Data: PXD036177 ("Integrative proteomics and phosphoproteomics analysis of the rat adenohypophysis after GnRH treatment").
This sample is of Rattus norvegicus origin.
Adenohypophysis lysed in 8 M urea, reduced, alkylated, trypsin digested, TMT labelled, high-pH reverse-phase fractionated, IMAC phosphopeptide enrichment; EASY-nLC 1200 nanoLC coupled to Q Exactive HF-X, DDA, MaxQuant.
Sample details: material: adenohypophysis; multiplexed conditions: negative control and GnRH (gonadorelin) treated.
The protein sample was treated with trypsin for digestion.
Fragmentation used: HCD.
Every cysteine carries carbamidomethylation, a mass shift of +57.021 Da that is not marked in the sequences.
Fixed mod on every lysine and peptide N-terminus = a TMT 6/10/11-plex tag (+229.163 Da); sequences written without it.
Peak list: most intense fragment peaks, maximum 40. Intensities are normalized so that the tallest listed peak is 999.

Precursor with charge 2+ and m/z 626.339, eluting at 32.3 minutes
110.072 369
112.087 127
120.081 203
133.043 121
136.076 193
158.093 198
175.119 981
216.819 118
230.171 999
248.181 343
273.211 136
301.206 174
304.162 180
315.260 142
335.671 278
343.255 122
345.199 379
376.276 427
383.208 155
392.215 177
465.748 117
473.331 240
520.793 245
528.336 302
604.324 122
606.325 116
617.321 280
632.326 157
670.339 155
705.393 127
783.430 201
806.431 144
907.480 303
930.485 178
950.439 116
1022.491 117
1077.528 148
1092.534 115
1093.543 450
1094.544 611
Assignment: DTHSLFFR
Reliability: confident
Molecular formula: C55[13C]4H87N14[15N]O15; Calculated mass: 1250.6611 Da; Backbone bonds with an ion: 6 of 7; Neutral mass: 1250.663 Da; Order not shown by the fragments: H3-S4
Peak annotations:
y1 175.119
y6 806.431
y7 907.480
b1 345.199
b4 670.339
b4 2+ 335.671
b5 783.430
b5 2+ 392.215
b6 930.485
b6 2+ 465.748
y1-NH3 158.093
b5-H2O 2+ 383.208
H immonium 110.072
R-NH3 immonium 112.087
F immonium 120.081
tag ion 230.171